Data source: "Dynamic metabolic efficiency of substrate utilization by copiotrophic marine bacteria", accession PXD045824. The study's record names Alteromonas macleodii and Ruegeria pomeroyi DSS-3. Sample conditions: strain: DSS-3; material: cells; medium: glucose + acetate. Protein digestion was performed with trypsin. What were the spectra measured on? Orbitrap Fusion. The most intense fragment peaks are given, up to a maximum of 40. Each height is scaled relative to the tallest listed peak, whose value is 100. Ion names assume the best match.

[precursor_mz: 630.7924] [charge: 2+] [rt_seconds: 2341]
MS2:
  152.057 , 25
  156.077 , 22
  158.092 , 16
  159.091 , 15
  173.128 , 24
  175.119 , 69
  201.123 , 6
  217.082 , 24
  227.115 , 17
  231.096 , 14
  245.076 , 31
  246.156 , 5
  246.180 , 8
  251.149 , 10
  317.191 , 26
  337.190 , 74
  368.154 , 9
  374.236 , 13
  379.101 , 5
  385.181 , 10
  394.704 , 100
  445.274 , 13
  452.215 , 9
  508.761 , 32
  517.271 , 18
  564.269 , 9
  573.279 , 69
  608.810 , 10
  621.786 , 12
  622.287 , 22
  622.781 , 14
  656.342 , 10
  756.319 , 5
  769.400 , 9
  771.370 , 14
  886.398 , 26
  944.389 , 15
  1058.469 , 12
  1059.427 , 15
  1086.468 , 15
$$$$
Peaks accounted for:
- 158.092: y1-NH3
- 175.119: y1
- 217.082: a2
- 245.076: b2
- 246.156: y2
- 317.191: y3
- 337.190: y6^2
- 394.704: y7^2
- 452.215: y8^2
- 508.761: y9^2
- 517.271: y5
- 564.269: y10-H2O^2
- 573.279: y10^2
- 621.786: precursor-H2O^2
- 656.342: y6-NH3
- 771.370: y7-NH3
- 886.398: y8-NH3
- 944.389: b8
- 1058.469: a10
- 1086.468: b10
Peptide call: DEIDDRAEAAR [very high]
Mods: none
Share of listed intensity explained: 69%
Backbone bonds with an ion: 9 of 10
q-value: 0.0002
Source protein: OmpA domain protein (SPO3171, Q5LNN2)
Species: Ruegeria pomeroyi
Order not shown by the fragments: A7-E8